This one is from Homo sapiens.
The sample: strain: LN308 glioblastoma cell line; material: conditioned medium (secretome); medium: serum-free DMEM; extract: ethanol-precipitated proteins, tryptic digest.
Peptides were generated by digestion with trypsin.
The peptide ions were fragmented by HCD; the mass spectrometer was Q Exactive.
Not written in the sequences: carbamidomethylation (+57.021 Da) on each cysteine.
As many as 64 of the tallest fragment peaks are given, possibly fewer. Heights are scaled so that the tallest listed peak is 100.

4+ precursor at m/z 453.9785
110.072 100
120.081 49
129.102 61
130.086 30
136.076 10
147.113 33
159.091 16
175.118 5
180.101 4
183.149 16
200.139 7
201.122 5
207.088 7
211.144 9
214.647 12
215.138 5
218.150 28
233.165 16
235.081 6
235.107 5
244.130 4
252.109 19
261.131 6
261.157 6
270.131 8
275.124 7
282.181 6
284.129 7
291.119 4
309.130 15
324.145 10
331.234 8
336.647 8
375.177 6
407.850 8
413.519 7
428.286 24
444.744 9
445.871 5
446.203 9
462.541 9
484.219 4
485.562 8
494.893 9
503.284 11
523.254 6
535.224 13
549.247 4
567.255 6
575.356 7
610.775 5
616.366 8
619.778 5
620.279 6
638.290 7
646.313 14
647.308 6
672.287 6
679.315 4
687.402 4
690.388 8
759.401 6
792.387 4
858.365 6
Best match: HNGPEHWHKDFPIAK
Match confidence: 0.99
Precursor mass error: -0.4 ppm
Protein: Carbonic anhydrase 2 (CA2, P00918)
Organism: Homo sapiens
Peaks accounted for: 110.07 is imm H, 120.08 is imm F, 129.10 is y1-H2O+, 130.09 is y1-NH3+, 147.11 is y1+, 159.09 is imm W, 183.15 is int. PI-CO, 200.14 is y2-H2O+, 201.12 is y2-NH3+, 211.14 is int. PI, 214.65 is y4++, 218.15 is y2+, 235.08 is b2-NH3+, 244.13 is int. KD, 252.11 is b2+, 282.18 is int. PIA, 291.12 is b3-H2O+, 309.13 is b3+, 324.15 is int. HW, 331.23 is y3+, 336.65 is b6++, 375.18 is b9+++, 413.52 is b10+++, 428.29 is y4+, 462.54 is b11+++, 494.89 is b12+++, 535.22 is b5+, 575.36 is y5+, 610.78 is b10-H2O++, 619.78 is b10++, 620.28 is b10++ M+1, 672.29 is b6+, 690.39 is y6+, 858.37 is b7+